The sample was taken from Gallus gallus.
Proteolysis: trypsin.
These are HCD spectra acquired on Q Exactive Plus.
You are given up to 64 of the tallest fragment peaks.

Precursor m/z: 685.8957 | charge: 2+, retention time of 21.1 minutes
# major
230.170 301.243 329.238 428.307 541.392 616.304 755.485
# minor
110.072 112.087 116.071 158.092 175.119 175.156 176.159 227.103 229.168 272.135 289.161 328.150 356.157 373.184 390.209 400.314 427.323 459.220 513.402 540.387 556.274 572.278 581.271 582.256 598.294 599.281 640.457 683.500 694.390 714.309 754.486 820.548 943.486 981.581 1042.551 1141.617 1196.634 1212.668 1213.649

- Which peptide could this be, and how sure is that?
  - [+229.1629]-VVIVDPETNR (almost certain)

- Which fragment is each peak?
  175.119 [y_1], 289.161 [y_2], 390.209 [y_3], 616.304 [y_5], 943.486 [y_8], 1042.551 [y_9], 329.238 [b_1], 428.307 [b_2], 541.392 [b_3], 640.457 [b_4], 755.485 [b_5], 981.581 [b_7], 158.092 [y_1-NH3], 272.135 [y_2-NH3], 373.184 [y_3-NH3], 598.294 [y_5-H2O], 599.281 [y_5-NH3], 714.309 [y_6-NH3], 301.243 [a_1], 400.314 [a_2], 227.103 [int PE], 328.150 [int PET], 112.087 [R-NH3 immonium], 230.170 [tag ion]

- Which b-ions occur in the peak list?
  b1, b2, b3, b4, b5 and b7.

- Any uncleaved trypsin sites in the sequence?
  Zero.

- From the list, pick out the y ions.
  y1, y2, y3, y5, y8 and y9.